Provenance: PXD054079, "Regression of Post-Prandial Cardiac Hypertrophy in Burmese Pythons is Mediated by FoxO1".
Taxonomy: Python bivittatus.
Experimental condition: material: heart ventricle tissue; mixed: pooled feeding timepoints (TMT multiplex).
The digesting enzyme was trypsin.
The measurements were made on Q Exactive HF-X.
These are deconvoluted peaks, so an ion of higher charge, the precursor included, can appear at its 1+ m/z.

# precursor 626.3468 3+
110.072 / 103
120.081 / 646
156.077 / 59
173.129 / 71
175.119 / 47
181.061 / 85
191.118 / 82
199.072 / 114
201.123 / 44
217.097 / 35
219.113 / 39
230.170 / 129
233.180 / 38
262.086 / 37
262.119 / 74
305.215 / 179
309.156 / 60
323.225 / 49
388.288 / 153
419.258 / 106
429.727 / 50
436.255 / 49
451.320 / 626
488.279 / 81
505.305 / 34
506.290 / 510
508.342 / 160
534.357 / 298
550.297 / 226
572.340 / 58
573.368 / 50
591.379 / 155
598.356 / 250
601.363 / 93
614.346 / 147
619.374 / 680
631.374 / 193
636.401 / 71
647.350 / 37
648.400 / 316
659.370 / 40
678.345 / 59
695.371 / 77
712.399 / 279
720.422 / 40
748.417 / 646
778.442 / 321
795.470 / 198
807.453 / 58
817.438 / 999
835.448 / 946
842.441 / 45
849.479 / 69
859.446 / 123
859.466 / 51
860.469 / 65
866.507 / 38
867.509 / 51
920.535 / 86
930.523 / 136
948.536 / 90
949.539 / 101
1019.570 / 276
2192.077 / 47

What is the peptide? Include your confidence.
(+304.21)-MNPQTAFFQGK(+304.21) 0.99

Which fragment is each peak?
451.320 y1
508.342 y2
636.401 y3
436.255 b1
550.297 b2
647.350 b3
619.374 y3-NH3
120.081 imm(F)
305.215 tag ion

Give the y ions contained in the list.
y1, y2 and y3.

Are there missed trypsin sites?
None.

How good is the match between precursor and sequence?
The error is +1.2 ppm relative to the theoretical m/z of 626.3460.

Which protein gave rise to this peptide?
Sterol carrier protein 2 (SCP2, A0A9F2WCJ2), residues 506 to 516.